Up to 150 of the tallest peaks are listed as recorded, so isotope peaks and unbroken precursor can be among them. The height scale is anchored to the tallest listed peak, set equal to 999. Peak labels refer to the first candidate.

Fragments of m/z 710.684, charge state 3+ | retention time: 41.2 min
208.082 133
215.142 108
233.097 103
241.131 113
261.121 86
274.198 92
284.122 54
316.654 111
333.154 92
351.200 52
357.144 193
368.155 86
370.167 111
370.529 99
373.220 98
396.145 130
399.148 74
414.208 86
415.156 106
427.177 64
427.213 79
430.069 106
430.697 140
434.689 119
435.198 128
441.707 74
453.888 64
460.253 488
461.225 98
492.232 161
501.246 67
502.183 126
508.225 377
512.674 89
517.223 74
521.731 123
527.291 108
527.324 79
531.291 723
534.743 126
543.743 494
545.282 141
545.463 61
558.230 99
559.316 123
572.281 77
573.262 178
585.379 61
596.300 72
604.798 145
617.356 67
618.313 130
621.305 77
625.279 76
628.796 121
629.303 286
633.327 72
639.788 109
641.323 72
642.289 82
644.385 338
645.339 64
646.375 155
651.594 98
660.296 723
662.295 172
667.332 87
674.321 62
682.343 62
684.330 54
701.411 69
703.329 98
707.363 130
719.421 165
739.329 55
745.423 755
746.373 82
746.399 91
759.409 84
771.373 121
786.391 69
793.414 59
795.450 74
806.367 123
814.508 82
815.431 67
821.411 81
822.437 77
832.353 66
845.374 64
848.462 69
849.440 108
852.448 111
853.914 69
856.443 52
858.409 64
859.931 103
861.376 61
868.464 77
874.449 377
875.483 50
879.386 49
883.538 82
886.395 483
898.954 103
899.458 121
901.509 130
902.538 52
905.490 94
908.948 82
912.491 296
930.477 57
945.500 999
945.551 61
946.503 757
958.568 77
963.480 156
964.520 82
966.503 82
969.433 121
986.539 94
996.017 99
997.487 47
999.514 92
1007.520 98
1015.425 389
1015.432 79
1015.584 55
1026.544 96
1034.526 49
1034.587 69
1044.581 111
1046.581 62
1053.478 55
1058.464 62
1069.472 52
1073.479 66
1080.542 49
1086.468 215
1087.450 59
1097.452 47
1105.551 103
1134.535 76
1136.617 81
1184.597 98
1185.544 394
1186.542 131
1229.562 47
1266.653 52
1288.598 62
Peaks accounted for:
215.14 → internal-TL
370.17 → b7-H2O^2
373.22 → y7^2
434.69 → b8-H2O^2
460.25 → y4
508.23 → b9^2
531.29 → y5
534.74 → b10-H2O^2
543.74 → b10^2
573.26 → b5
628.80 → b12^2
642.29 → b6-H2O
644.39 → y6
660.30 → b6
739.33 → b7-H2O
745.42 → y7
856.44 → y8-H2O
874.45 → y8
886.40 → b8
945.50 → y9
946.50 → y9 13C
1015.43 → b9
1026.54 → y10-H2O
1044.58 → y10
1086.47 → b10
1185.54 → b11
1186.54 → b11 13C
Proposed peptide: RAESESPEEAVAETLAGDLR 0.99
Modified residues: none | Chemical formula: C87H144N26O36 | Cleavages seen: 11 of 19 | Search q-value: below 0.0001 | Organism: Caulobacter vibrioides | Precursor neutral mass: 2129.030 Da

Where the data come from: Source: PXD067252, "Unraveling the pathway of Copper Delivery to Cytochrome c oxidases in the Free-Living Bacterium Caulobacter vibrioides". The biological source of the sample is Caulobacter vibrioides NA1000. Sample conditions: strain: NA1000; material: whole cells. Protease: trypsin. The peptides were measured on timsTOF Pro.